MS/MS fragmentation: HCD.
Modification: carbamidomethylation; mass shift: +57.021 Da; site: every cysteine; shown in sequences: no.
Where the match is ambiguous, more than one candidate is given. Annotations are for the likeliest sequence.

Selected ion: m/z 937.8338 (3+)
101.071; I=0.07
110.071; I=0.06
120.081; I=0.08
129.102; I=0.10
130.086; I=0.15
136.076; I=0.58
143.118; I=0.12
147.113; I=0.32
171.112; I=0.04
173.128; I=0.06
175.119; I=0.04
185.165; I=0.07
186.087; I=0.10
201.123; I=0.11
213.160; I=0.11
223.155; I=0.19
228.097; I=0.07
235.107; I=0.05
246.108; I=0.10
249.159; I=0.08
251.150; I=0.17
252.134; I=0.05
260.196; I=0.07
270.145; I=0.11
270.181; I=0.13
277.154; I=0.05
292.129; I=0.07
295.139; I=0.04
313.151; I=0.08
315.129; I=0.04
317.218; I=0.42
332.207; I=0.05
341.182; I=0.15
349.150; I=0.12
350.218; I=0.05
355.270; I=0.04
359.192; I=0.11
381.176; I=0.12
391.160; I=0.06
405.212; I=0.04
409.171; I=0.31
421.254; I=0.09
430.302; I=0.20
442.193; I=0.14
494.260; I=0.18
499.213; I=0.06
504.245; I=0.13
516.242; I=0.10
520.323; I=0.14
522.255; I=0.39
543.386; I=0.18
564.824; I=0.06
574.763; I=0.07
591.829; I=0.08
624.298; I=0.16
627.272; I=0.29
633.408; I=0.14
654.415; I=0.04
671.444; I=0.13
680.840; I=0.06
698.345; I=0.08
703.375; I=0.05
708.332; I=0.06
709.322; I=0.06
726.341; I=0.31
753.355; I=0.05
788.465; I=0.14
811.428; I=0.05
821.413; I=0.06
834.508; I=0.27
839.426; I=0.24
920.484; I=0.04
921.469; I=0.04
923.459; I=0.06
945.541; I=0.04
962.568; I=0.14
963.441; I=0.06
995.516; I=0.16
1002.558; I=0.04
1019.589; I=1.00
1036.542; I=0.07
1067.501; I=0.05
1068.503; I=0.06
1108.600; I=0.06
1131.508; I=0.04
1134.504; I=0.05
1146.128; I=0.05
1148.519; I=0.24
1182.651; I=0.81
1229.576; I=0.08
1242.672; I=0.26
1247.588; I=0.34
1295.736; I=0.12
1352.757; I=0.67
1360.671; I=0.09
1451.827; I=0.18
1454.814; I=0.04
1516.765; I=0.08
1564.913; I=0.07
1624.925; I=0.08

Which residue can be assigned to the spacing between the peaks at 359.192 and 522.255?
Spacing 163.063 -> tyrosine (Y), residue mass 163.063.

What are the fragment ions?
147.11: y1 +K; 260.20: y2 +I; 317.22: y3 +G; 430.30: y4 +L; 543.39: y5 +L; 671.44: y6 +Q; 834.51: y7 +Y; 962.57: y8 +Q; 1019.59: y9 +G; 1182.65: y10 +Y; 591.83: y10 2+; 1295.74: y11 +I; 1352.76: y12 +G; 1451.83: y13 +V; 1564.91: y14 +L; 201.12: b2 +IS; 359.19: b4 +SA; 522.26: b5 +Y; 963.44: b9; 1148.52: b11 +GQ; 1247.59: b12 +V; 1360.67: b13 +L; 1516.77: b15 +VG; 129.10: y1-H2O; 130.09: y1-NH3; 654.42: y6-NH3; 945.54: y8-NH3; 1002.56: y9-NH3; 270.15: b3-H2O; 341.18: b4-H2O; 504.25: b5-H2O; 1229.58: b12-H2O; 173.13: a2; 494.26: a5; 143.12: int(GI-CO); 171.11: int(GI); 185.17: int(VL-CO); 186.09: int(GQ); 213.16: int(VL); 228.10: int(SSA-H2O); 235.11: int(AY); 246.11: int(SSA); 249.16: int(IY-CO); 270.18: int(LVG); 277.15: int(IY); 292.13: int(QY); 295.14: int(PSQ-H2O); 313.15: int(PSQ); 315.13: int(QEG); 349.15: int(YGQ); 405.21: int(YQL); 409.17: int(SSAY); 442.19: int(PSQE); 499.21: int(PSQEG); 627.27: int(PSQEGQ); 101.07: imm. Q; 136.08: imm. Y

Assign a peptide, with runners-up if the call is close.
{"ISSAYPSQEGQVLVGIYGQYQLLGIK": "99%"}
Apparently also in the isolation window: HIVAVLPEIDPVLFQGK, charge 2, m/z 938.04; its peaks: 251.15: b2; 350.22: b3; 421.25: b4; 520.32: b5; 633.41: b6; 788.47: y7; 1242.67: y11; 1624.93: y15